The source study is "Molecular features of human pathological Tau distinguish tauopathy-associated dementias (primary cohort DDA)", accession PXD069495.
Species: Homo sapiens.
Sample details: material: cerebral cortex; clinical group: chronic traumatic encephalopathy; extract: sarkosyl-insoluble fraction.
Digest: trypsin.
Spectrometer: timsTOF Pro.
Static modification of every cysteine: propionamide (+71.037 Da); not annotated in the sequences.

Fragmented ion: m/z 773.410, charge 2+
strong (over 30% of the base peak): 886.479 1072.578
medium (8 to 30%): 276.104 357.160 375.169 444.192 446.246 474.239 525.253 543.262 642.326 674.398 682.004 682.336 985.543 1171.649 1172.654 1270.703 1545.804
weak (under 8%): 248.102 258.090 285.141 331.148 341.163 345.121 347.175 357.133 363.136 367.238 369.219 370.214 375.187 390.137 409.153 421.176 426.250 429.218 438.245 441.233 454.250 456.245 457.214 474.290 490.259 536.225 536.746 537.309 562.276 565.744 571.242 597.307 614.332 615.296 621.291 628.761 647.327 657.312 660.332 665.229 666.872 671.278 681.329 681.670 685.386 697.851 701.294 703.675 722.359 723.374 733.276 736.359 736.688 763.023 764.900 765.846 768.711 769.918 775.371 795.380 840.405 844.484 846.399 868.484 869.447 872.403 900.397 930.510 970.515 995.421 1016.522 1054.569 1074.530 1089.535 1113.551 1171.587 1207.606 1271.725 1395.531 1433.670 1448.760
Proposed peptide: CTVVSVPDSLLWR
How sure: almost certain, 99%
PTMs: only the fixed ones; Calculated mass: 1544.8021 Da; Bonds covered: 7 of 12; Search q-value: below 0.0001; Source protein: BTB/POZ domain-containing protein KCTD12 (KCTD12, Q96CX2); Protein positions: 50-62; Organism: Homo sapiens; Measured neutral mass: 1544.805 Da; Order not fixed by the main ion series: C1-T2, P7-D8, S9-L10, L11-R13
Fragment assignments:
- 248.102: a2
- 258.090: b2-H2O
- 276.104: b2
- 347.175: a3
- 357.160: b3-H2O
- 375.169: b3
- 446.246: a4
- 474.239: b4
- 474.290: y3
- 543.262: b5-H2O
- 642.326: b6-H2O
- 660.332: b6
- 674.398: y5
- 764.900: precursor-NH3++
- 868.484: y7-H2O
- 869.447: y7-NH3
- 872.403: b8
- 886.479: y7
- 985.543: y8
- 1054.569: y9-H2O
- 1072.578: y9
- 1171.649: y10
- 1172.654: y10 13C
- 1270.703: y11
- 1545.804: precursor